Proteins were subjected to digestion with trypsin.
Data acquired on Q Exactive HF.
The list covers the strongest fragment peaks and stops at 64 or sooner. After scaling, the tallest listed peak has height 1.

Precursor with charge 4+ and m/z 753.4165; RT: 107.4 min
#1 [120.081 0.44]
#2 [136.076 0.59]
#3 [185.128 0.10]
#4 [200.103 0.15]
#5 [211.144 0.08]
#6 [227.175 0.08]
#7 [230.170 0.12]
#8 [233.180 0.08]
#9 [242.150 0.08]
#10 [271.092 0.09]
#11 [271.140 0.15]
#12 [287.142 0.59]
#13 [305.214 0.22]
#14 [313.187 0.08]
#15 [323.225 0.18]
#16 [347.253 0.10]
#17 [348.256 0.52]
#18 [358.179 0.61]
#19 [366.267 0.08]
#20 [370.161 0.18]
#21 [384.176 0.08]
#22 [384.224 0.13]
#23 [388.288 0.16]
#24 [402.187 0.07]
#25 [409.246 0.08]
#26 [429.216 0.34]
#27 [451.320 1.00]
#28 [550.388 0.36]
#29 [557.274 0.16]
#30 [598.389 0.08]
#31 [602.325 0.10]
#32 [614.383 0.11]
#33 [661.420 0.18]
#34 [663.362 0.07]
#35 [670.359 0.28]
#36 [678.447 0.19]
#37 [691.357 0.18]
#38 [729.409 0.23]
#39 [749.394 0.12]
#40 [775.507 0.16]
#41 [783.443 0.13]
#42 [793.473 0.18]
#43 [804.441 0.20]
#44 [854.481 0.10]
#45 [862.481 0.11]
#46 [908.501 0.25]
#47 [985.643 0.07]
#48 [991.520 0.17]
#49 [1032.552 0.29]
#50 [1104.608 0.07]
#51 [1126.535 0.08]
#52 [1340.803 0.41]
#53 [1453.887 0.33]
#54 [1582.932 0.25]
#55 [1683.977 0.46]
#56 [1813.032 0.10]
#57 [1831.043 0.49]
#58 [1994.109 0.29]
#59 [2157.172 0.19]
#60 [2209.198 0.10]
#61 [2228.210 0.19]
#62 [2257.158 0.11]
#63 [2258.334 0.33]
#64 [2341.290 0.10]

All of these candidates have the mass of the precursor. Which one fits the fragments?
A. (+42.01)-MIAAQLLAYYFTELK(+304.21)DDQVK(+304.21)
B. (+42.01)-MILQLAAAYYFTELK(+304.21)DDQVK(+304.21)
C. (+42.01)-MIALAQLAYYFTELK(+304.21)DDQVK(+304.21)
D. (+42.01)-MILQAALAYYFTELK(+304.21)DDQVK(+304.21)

Choice A, (+42.01)-MIAAQLLAYYFTELK(+304.21)DDQVK(+304.21).

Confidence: confident, 99%
Peak labels: 451.320: y1, 550.388: y2, 678.447: y3, 793.473: y4, 908.501: y5, 1340.803: y6, 1453.887: y7, 1582.932: y8, 1683.977: y9, 1831.043: y10, 1994.109: y11, 2157.172: y12, 2228.210: y13, 2341.290: y14, 287.142: b2, 358.179: b3, 429.216: b4, 557.274: b5, 670.359: b6, 783.443: b7, 854.481: b8, 661.420: y3-NH3, 1813.032: y10-H2O, 185.128: IA internal, 200.103: AQ internal, 227.175: LL internal, 242.150: QL internal, 271.140: AAQ internal, 313.187: AQL internal, 384.224: IAAQ internal, 663.362: K(+304.21)DD internal, 120.081: F immonium, 136.076: Y immonium, 305.214: intact tag